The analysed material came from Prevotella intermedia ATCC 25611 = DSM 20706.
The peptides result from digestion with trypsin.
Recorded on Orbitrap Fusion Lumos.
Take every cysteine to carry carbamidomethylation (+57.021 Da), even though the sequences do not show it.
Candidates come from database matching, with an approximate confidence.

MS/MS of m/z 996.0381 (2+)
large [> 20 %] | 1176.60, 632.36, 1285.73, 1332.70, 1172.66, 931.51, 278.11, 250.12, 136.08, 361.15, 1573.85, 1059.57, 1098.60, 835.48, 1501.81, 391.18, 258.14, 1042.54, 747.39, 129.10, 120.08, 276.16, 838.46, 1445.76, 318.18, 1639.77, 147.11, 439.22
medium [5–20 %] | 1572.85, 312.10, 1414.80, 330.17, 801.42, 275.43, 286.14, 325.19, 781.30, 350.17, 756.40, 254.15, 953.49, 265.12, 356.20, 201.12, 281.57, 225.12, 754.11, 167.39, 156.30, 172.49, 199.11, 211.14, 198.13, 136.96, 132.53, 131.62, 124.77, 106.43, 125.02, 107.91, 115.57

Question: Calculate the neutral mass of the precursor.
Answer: 1990.062 Da, the result of (m/z minus 1.00728) times 2.

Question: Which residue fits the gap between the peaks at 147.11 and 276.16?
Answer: A residue mass of 129.04, that of glutamate (E), matches the observed gap of 129.05.

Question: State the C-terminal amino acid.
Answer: Lysine, symbol K.

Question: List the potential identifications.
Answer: FGLTASELLQALDKLDEK
Assignment confidence: 0.99

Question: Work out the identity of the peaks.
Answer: y5 632.36, y11 1285.73, y10 1172.66, y8 931.51, y14 M+1 1573.85, y9 1059.57, y13 1501.81, y3 391.18, y2-H2O 258.14, b10-H2O 1042.54, y6 747.39, y1-H2O 129.10, imm F 120.08, y2 276.16, b3 318.18, y1 147.11, y14 1572.85, y12 1414.80, internal SEL 330.17, b8-H2O 801.42

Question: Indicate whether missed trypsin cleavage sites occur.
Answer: The missed-cleavage count is 1, with no cut after K14.

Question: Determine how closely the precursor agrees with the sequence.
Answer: The m/z calculates to 996.0384, so the error is -0.3 ppm.

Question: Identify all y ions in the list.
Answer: y1, y2, y3, y5, y6, y8, y9, y10, y11, y12, y13 and y14.